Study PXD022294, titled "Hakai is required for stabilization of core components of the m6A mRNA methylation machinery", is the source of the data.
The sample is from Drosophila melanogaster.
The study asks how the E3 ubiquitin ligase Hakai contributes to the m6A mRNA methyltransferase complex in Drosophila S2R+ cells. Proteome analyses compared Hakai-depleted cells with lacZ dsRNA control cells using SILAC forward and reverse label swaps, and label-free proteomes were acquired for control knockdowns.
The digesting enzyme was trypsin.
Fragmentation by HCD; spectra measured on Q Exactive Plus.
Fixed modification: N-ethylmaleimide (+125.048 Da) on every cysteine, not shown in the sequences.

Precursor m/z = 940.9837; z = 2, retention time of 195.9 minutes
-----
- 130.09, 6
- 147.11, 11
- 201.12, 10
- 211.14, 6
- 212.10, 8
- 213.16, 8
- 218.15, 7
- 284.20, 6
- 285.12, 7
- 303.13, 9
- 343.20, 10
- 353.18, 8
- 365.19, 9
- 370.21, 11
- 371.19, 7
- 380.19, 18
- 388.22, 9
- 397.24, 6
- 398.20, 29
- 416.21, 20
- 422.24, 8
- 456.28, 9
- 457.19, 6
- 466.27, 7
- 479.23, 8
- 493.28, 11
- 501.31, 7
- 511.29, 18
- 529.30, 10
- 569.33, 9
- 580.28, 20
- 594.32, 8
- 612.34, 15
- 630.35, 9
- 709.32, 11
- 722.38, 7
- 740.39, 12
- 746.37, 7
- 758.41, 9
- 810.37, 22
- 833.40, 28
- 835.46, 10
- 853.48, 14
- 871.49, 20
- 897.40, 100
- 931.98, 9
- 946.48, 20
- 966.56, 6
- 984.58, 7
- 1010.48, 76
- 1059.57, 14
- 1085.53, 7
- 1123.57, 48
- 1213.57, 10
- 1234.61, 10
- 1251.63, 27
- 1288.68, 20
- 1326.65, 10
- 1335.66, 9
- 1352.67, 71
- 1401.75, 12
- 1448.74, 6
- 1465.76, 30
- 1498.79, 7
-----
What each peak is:
897.40  y(8)
1010.48  y(9)
1352.67  y(12)
1123.57  y(10)
1465.76  y(13)
398.20  b(5)-H2O
833.40  y(8)-CH4SO
1251.63  y(11)
810.37  y(7)
871.49  b(9)
946.48  y(9)-CH4SO
416.21  b(5)
580.28  y(5)
1288.68  y(12)-CH4SO
511.29  b(6)-H2O
612.34  b(7)-H2O
1059.57  y(10)-CH4SO
853.48  b(9)-H2O
740.39  b(8)-H2O
1401.75  y(13)-CH4SO
709.32  y(6)
147.11  y(1)
343.20  internal-LTQ
1234.61  y(11)-NH3
201.12  y(2)-NH3
529.30  b(6)
365.19  y(3)
630.35  b(7)
303.13  b(4)
388.22  a(5)
1335.66  y(12)-NH3
758.41  b(8)
456.28  internal-LLTQ
931.98  precursor-H2O^2
479.23  y(4)
984.58  b(10)
1498.79  b(15)-H2O
501.31  a(6)
746.37  y(7)-CH4SO
218.15  y(2)
285.12  b(4)-H2O
1448.74  y(13)-NH3
966.56  b(10)-H2O
130.09  y(1)-NH3
Proposed peptide: GSASLLTQLISTETNM(+15.99)AK (confidence 0.99)
Modified residues: oxidation on M16; Elemental formula: C78H137N21O30S; Bond coverage: 14 of 17; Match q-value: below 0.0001